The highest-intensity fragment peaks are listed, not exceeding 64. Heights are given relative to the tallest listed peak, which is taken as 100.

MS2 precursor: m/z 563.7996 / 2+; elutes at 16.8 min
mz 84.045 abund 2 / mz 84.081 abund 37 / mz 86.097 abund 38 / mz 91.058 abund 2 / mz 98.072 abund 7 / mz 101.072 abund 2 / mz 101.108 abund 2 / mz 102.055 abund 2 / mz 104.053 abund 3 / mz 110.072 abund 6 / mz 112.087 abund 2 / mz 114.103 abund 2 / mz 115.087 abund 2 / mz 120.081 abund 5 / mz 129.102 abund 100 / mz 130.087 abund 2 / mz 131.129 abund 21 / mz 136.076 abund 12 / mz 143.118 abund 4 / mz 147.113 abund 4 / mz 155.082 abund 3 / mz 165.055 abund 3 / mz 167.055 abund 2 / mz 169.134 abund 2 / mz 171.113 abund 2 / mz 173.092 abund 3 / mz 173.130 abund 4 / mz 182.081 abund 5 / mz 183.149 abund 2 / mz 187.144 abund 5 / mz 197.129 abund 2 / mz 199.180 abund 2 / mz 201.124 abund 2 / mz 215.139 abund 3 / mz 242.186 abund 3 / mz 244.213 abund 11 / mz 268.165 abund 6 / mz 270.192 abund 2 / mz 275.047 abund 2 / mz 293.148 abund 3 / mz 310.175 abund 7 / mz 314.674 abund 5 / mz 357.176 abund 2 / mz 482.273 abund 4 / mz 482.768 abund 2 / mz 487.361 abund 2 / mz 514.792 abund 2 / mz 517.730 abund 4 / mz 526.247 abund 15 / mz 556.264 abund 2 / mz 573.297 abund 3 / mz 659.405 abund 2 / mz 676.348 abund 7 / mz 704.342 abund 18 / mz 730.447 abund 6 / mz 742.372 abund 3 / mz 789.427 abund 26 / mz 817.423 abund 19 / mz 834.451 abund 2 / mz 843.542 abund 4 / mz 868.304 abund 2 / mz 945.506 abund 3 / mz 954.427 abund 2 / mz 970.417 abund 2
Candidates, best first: {"TLRDSMLKY": 0.99}
Modified residues: none
Elemental formula: C49H83N13O15S
Monoisotopic mass: 1125.5852 Da
Error: -0.5 ppm
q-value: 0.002
Source protein: HCLS1-associated protein X-1 (HAX1, O00165)
Location: 124-132
Organism: Homo sapiens
Precursor neutral mass: 1125.585 Da
Ions assigned: 86.10: immonium L/I, 84.08: immonium K-NH3, 789.43: a7, 817.42: b7, 704.34: b6, 136.08: immonium Y, 310.18: y2, 676.35: a6, 187.14: a2, 182.08: y1, 573.30: b5, 215.14: b2, 104.05: immonium M, 293.15: y2-NH3, 945.51: b8, 101.11: immonium K, 112.09: immonium R-NH3, 197.13: b2-H2O

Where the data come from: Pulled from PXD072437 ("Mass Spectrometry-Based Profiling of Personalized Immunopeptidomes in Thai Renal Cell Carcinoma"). The biological source of the sample is Homo sapiens. Sample details: material: kidney tumour tissue; clinical group: renal cell carcinoma; extract: HLA class I immunopeptides (W6/32 immunoprecipitation); fraction: 2. The peptides went into the measurement without being digested by a protease. Instrument for these spectra: Q Exactive HF.